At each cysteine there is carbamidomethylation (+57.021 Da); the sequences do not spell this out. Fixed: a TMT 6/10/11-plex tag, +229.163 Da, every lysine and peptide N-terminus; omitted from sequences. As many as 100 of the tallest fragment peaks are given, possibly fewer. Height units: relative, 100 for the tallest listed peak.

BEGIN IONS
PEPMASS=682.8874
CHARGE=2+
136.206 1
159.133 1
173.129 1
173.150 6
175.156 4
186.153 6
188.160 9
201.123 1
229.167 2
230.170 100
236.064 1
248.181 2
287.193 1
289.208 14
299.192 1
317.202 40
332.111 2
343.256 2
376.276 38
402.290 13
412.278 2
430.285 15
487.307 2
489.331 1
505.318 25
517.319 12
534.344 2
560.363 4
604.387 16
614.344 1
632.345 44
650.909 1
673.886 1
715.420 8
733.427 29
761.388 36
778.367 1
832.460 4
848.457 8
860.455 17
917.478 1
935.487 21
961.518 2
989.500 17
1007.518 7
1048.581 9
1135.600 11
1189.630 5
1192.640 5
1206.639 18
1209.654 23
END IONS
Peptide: SISDEVEK
P(correct): 0.99
Mods: only the fixed ones | Elemental formula: C53[13C]8H103N11[15N]2O21 | Calculated monoisotopic mass: 1363.7601 Da | Explained intensity: 80% | Bonds covered: 7 of 7 | From protein: Tyrosine-protein kinase ABL1 (ABL1, P00519) | Residues: 501-508 | Organism: Homo sapiens | Measured neutral mass: 1363.760 Da | Order taken from the database: none
Fragment matches: internal IS-CO (173.129); internal IS (201.123); intact tag (230.170); a1 (289.208); b1 (317.202); internal SDE (332.111); y1 (376.276); a2 (402.290); b2-H2O (412.278); b2 (430.285); y2-H2O (487.307); y2 (505.318); b3 (517.319); y3 (604.387); b4 (632.345); prec-H2O 2+ (673.886); y4-H2O (715.420); y4 (733.427); b5 (761.388); a6 (832.460); y5 (848.457); b6 (860.455); y6-H2O (917.478); y6 (935.487); b7 (989.500); y7 (1048.581)

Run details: Taxon: Homo sapiens. Experimental condition: material: lysate mix of HEK293, K-562, HepG2 cells and placenta; method: kinobeads pull-down, TMT labelled. Digestion: trypsin.